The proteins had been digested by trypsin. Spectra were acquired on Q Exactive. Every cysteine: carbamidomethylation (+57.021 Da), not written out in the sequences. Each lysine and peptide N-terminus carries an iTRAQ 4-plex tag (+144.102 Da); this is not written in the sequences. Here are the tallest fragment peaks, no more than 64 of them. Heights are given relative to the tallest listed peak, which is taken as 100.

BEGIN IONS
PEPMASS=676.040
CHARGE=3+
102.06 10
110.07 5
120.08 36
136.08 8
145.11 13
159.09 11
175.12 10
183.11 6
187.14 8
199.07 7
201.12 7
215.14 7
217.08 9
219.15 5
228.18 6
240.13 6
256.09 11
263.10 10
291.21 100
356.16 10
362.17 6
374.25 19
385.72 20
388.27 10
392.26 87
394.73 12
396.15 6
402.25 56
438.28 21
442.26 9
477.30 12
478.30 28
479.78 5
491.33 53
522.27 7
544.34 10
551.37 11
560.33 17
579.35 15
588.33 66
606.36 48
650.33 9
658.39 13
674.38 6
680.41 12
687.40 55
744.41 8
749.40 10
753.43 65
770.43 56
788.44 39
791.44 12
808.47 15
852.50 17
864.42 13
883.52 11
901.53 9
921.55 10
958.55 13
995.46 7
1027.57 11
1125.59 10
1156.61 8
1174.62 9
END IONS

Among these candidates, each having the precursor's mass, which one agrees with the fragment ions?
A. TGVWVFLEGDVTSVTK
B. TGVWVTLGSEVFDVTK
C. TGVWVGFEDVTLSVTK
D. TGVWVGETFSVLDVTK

TGVWVTLGSEVFDVTK (B). Count of matched b and y ions: 6 for A, 14 for B, 7 for C and 8 for D.

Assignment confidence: 99%
Annotation: 102.06 is imm E | 120.08 is imm F | 145.11 is cleaved tag | 159.09 is imm W | 183.11 is int(VT-18) | 187.14 is int(TL-28) | 199.07 is int(SE-18) | 201.12 is int(VT) | 215.14 is int(TL) | 217.08 is int(SE) | 263.10 is int(FD) | 291.21 is y1 | 362.17 is int(VFD) | 374.25 is a3 | 392.26 is y2 | 402.25 is b3 | 491.33 is y3 | 560.33 is a4 | 588.33 is b4 | 606.36 is y4 | 687.40 is b5 | 753.43 is y5 | 770.43 is b6-18 | 788.44 is b6 | 852.50 is y6 | 883.52 is b7-18 | 901.53 is b7 | 958.55 is b8 | 1027.57 is b9-18 | 1125.59 is y9 | 1156.61 is b10-18 | 1174.62 is b10